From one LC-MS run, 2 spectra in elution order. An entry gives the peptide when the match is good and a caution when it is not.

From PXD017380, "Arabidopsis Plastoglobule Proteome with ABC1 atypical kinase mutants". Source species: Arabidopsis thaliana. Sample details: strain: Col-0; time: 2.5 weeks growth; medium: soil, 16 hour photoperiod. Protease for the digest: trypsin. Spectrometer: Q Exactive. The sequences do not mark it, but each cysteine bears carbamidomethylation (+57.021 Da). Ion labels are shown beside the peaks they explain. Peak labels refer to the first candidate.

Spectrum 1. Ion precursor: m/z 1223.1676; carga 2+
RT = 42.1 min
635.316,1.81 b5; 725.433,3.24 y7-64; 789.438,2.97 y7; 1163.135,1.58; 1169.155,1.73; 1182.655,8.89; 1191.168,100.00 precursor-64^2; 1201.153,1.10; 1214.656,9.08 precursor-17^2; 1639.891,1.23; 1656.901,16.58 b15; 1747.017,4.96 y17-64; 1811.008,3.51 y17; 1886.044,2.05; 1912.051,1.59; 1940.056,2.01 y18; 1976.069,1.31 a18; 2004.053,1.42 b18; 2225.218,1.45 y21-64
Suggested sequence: RSVYEPLQTGLIAIDSM(ox)IPIGR
Conf.: possible, 60%

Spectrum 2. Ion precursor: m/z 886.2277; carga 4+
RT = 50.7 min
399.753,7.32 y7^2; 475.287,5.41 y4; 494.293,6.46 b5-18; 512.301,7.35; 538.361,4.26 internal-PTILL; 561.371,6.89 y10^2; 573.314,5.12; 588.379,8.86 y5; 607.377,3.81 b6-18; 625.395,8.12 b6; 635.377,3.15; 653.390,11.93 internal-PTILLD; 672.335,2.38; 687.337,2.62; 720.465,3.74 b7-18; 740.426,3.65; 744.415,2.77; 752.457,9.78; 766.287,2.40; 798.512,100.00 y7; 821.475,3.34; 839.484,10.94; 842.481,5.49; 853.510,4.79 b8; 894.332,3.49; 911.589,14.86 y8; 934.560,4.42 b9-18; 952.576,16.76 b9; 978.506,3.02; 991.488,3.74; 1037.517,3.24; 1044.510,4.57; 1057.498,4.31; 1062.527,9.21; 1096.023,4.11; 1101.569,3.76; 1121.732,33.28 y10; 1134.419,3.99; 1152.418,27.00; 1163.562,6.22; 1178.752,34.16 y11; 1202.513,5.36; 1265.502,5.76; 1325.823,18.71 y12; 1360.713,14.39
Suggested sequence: ISPTILLDVPEASSM(ox)M(ox)QEEIFGPLLPIITVQK
Conf.: probable, 90%